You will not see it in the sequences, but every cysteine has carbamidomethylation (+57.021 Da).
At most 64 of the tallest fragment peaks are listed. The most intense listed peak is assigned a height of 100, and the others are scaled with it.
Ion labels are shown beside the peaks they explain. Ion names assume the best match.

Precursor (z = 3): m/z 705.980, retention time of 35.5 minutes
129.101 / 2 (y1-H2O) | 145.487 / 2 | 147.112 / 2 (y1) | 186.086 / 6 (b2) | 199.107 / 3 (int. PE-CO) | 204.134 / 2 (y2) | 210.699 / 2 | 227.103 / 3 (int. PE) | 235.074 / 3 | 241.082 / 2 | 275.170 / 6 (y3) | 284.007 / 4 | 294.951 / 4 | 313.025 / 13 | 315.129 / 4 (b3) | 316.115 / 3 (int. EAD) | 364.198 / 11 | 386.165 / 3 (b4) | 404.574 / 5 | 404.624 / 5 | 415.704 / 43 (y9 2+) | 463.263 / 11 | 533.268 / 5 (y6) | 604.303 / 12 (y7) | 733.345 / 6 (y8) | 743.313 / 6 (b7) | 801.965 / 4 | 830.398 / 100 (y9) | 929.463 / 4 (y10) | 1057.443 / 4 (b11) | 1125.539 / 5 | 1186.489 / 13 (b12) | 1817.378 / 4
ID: GQEADLEAGGEEVPEANGSAGK isolated at M+1
Est. probability: 0.90
Elemental formula: C85H135N25O38
Calculated mass: 2113.9400 Da
Matched intensity: 75%
Residues the ladder does not order: G1-Q2, D5-E7, A8-E11, N17-S19

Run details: Material from Homo sapiens was analysed. Enzyme: trypsin. Peptides were fragmented with HCD.